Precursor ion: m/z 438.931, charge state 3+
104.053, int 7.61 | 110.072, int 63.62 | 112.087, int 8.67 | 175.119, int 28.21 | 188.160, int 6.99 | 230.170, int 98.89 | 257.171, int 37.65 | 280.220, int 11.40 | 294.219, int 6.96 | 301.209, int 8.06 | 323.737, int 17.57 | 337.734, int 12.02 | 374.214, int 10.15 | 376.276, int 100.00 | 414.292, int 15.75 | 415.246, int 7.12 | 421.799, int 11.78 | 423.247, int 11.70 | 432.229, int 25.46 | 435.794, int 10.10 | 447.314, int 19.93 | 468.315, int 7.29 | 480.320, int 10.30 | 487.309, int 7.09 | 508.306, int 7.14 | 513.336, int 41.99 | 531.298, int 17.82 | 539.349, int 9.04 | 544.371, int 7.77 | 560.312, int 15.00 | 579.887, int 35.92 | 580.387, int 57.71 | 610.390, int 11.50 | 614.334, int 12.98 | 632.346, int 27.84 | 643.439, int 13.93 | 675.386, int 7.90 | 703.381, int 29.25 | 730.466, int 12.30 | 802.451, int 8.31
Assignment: (+229.16)-SN(+0.98)VTAVHK(+229.16) (high, 98%)
Calculated monoisotopic mass: 1313.7709 Da
Explained intensity: 55%
Backbone bonds with an ion: 6 of 7
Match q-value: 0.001
Source protein: Isocitrate dehydrogenase [NAD] subunit alpha, mitochondrial (Idh3a, Q9D6R2)
Protein positions: 193-200
Protein's organism: Mus musculus
Order not shown by the fragments: S1-N2
Matched peaks:
104.053, int 7.61 = n/a | 110.072, int 63.62 = Imm-H | 112.087, int 8.67 = n/a | 175.119, int 28.21 = n/a | 188.160, int 6.99 = n/a | 230.170, int 98.89 = cleaved tag | 257.171, int 37.65 = y2++ | 280.220, int 11.40 = n/a | 294.219, int 6.96 = n/a | 301.209, int 8.06 = n/a | 323.737, int 17.57 = n/a | 337.734, int 12.02 = n/a | 374.214, int 10.15 = n/a | 376.276, int 100.00 = y1 | 414.292, int 15.75 = n/a | 415.246, int 7.12 = n/a | 421.799, int 11.78 = n/a | 423.247, int 11.70 = n/a | 432.229, int 25.46 = b2 | 435.794, int 10.10 = n/a | 447.314, int 19.93 = n/a | 468.315, int 7.29 = n/a | 480.320, int 10.30 = n/a | 487.309, int 7.09 = n/a | 508.306, int 7.14 = n/a | 513.336, int 41.99 = y2 | 531.298, int 17.82 = b3 | 539.349, int 9.04 = n/a | 544.371, int 7.77 = n/a | 560.312, int 15.00 = n/a | 579.887, int 35.92 = n/a | 580.387, int 57.71 = n/a | 610.390, int 11.50 = n/a | 614.334, int 12.98 = b4-H2O | 632.346, int 27.84 = b4 | 643.439, int 13.93 = n/a | 675.386, int 7.90 = a5 | 703.381, int 29.25 = b5 | 730.466, int 12.30 = n/a | 802.451, int 8.31 = b6

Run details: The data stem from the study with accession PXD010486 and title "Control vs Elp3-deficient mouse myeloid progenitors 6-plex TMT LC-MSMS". The sample was prepared from Mus musculus. Experimental condition: material: bone marrow myeloid progenitor cells (Lineage- Sca1- Kit+); genotypes mixed: control (Elp3 floxed) and Elp3-deficient (Elp3 floxed vav-iCre), 3 each. Protease: trypsin. The spectra were recorded on Q Exactive.